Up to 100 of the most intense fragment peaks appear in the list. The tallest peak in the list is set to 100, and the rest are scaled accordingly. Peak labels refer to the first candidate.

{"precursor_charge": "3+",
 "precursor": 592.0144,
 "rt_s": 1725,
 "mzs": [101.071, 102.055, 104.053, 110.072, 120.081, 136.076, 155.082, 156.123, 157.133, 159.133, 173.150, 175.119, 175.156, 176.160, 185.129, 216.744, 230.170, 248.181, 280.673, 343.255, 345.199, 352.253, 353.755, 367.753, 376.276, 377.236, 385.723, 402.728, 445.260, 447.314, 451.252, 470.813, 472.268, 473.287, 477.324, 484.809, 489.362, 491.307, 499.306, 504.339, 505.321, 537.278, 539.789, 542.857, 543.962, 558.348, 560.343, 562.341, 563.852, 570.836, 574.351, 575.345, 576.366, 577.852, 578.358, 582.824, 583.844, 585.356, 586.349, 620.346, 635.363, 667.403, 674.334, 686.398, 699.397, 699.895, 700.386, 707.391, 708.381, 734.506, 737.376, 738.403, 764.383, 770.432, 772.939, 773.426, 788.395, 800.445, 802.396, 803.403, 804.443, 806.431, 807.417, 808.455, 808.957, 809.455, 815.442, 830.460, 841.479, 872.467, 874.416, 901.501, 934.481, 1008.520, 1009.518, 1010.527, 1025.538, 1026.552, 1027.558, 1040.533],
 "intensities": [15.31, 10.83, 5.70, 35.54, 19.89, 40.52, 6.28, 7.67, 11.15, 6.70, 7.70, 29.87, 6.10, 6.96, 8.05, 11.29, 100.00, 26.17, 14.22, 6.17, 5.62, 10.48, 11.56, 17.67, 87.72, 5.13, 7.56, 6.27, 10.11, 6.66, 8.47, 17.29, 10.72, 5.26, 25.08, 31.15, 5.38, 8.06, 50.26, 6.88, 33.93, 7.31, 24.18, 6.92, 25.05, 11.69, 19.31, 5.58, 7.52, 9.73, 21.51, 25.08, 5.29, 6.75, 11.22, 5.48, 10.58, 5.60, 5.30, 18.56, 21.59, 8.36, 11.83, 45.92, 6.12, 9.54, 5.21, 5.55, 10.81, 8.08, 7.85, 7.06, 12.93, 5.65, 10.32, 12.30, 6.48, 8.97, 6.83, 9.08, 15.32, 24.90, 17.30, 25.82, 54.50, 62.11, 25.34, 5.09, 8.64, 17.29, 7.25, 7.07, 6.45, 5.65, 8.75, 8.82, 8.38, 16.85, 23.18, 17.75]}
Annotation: immonium E 102.055, immonium H 110.072, immonium F 120.081, whole tag 230.170, b2²⁺ 367.753, y1 376.276, b1 377.236, b4²⁺ 484.809, y2 505.321, b5²⁺ 577.852, parent-NH3³⁺ 586.349, y3 620.346, b6²⁺ 635.363, y7²⁺ 699.397, b7²⁺ 699.895, b2 734.506, y4 806.431, y6 1040.533
Match: (tmt)-FK(tmt)PHWDEK(tmt)
Confidence in the match: very high, 98%
Mods: a TMT 6/10/11-plex tag on the N-terminus, a TMT 6/10/11-plex tag on K2 and a TMT 6/10/11-plex tag on K8
Formula: C76[13C]12H131N16[15N]3O19
Mass error: +1.8 ppm
Share of listed intensity explained: 29%
Cleavages seen: 6 of 7
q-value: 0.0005
Protein match: Serpin H1 (Serpinh1, P29457)
Neutral mass: 1773.021 Da
Cleavage: one end was not made by the enzyme
Order not fixed by the main ion series: P3-H4

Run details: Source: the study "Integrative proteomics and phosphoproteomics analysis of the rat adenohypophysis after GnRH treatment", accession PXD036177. The sample under study is from Rattus norvegicus. Sample details: material: adenohypophysis; multiplexed conditions: negative control and GnRH (gonadorelin) treated. The peptides result from digestion with trypsin. Run on Q Exactive HF, fragmented with HCD.